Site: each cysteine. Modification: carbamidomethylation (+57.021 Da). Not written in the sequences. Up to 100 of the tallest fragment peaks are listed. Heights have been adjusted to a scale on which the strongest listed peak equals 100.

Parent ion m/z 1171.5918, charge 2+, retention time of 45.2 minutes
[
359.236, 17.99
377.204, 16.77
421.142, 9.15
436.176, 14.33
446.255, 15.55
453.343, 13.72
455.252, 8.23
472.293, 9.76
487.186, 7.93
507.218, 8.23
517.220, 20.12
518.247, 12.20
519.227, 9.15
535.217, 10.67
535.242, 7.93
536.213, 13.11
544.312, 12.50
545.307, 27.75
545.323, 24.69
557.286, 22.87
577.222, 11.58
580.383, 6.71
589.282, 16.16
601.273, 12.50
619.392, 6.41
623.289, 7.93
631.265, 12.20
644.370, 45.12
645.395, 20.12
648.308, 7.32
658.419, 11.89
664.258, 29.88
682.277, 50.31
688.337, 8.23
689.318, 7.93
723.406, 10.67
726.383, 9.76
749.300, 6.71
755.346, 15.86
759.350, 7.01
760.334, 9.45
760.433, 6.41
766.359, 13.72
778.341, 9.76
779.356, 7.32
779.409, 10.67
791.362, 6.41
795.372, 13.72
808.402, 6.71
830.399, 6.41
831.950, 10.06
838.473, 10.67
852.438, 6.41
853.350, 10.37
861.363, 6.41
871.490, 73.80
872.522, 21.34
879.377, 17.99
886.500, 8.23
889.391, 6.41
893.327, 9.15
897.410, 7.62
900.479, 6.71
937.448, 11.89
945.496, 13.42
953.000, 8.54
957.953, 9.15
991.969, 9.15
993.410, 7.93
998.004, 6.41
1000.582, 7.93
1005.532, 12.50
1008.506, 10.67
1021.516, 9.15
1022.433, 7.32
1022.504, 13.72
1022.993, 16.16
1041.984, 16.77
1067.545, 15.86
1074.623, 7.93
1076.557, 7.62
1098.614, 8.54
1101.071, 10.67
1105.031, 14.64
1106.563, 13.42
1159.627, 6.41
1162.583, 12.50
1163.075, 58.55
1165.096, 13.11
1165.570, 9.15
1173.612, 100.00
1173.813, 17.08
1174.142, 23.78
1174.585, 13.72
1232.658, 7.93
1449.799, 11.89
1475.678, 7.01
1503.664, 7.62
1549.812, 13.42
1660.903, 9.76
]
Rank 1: TFDGNFLTNYANINIVDALAR
Chance of being right: 0.90
Observed mass: 2341.169 Da
Peak annotations: y3 359.236; a5 507.218; b5 535.217; y5 545.307; y6 644.370; b6 682.277; b7-NH3 778.341; b7 795.372; y8 871.490; b8-NH3 879.377; y17-NH3²⁺ 953.000; y10 1098.614; p-H2O²⁺ 1162.583; p-NH3²⁺ 1163.075; y15 1660.903

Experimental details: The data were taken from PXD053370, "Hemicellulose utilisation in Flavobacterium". Sample organism: Flavobacterium sp. F52. Sample conditions: strain: DSM2064 (UW101); material: whole cells; medium: minimal A medium with xyloglucan. The peptides result from digestion with trypsin. Instrument | Orbitrap Fusion.